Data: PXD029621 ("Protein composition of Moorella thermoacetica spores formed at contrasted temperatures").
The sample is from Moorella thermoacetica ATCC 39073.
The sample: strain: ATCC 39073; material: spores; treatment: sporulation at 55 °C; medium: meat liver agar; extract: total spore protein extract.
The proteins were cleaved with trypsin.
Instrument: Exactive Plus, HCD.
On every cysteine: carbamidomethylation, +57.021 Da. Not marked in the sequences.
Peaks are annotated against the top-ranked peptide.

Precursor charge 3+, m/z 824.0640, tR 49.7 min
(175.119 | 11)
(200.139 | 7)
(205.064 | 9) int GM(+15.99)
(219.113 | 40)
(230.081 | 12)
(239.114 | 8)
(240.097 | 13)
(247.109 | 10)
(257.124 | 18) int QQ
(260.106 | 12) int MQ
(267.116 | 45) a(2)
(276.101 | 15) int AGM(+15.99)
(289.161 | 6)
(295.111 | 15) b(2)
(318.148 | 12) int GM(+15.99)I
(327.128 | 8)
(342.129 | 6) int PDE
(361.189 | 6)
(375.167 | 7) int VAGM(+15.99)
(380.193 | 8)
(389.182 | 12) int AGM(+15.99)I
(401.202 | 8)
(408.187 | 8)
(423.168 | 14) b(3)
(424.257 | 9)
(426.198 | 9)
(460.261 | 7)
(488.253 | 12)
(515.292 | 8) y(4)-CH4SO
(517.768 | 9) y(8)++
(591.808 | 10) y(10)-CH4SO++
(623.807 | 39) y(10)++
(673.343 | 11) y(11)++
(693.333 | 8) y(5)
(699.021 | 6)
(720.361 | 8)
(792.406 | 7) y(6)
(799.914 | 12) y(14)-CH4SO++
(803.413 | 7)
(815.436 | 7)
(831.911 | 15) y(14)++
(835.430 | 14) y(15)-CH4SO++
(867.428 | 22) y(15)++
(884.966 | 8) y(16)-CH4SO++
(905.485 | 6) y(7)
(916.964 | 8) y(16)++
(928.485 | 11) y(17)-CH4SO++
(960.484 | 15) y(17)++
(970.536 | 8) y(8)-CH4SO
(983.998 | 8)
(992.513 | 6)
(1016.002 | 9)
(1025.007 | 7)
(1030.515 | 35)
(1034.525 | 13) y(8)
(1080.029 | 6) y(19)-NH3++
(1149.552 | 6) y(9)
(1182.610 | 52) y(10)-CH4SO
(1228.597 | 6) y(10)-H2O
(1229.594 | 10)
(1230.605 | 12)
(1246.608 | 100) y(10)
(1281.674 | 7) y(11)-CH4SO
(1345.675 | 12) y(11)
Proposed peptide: YMQQSVAGM(+15.99)IVPDEIVNRM(+15.99)EK [very high]
Mods: oxidation on M9 and oxidation on M19; Matched intensity: 66%; Cleavages seen: 13 of 20; Measured neutral mass: 2469.170 Da; Order taken from the database: Y1-M2, G8-I10, N17-K21